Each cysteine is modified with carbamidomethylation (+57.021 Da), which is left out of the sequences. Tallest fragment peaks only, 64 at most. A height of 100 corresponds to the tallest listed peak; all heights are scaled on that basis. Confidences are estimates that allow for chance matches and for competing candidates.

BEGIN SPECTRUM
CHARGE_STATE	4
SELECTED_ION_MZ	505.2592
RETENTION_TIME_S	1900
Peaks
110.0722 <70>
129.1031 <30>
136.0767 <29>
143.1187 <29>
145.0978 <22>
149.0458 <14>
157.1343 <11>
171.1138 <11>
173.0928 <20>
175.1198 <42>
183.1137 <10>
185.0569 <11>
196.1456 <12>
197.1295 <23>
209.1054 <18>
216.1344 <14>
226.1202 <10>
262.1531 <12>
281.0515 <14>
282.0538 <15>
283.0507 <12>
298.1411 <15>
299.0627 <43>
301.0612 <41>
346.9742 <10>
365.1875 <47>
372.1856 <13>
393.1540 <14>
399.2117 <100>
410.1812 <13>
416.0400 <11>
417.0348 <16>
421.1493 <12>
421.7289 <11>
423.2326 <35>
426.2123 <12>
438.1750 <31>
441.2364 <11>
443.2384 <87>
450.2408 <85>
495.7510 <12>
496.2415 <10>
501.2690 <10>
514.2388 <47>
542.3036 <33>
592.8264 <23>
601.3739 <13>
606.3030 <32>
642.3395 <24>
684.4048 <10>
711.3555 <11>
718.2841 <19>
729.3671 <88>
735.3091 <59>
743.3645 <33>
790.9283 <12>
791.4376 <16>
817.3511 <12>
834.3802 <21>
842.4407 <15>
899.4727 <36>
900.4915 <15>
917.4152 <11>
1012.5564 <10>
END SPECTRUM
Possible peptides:
* DNAHPAEVTALGISKDHSR, 99%
Modifications: none; Formula: C84H136N28O30; Calculated monoisotopic mass: 2016.9977 Da; Matched intensity: 60%; Cleavages seen: 13 of 18; From protein: WD repeat and FYVE domain-containing protein 3 (WDFY3, Q8IZQ1); Protein positions: 3406-3424; Taxon: Homo sapiens; Precursor neutral mass: 2017.008 Da
Labelled peaks:
y3: 399.2117
y6: 729.3671
y8++: 450.2408
imm H: 110.0722
b7: 735.3091
y4: 514.2388
y6++: 365.1875
y1: 175.1198
y8: 899.4727
y10++: 542.3036
b4: 438.1750
internal-LG-CO: 143.1187
y5: 642.3395
y11++: 592.8264
internal-TA-CO: 145.0978
b8: 834.3802
internal-TA: 173.0928
b7-NH3: 718.2841
internal-AH: 209.1054
internal-PAE: 298.1411
internal-SK: 216.1344
a4: 410.1812
b4-NH3: 421.1493
y2: 262.1531
y15++: 790.9283
b8-NH3: 817.3511
internal-LG: 171.1138
y8-H2O++: 441.2364
b9-H2O: 917.4152
y6-H2O: 711.3555
y7++: 421.7289
y9: 1012.5564

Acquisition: Species of origin: Homo sapiens. The proteins underwent trypsin digestion. Fragment ions were generated by HCD.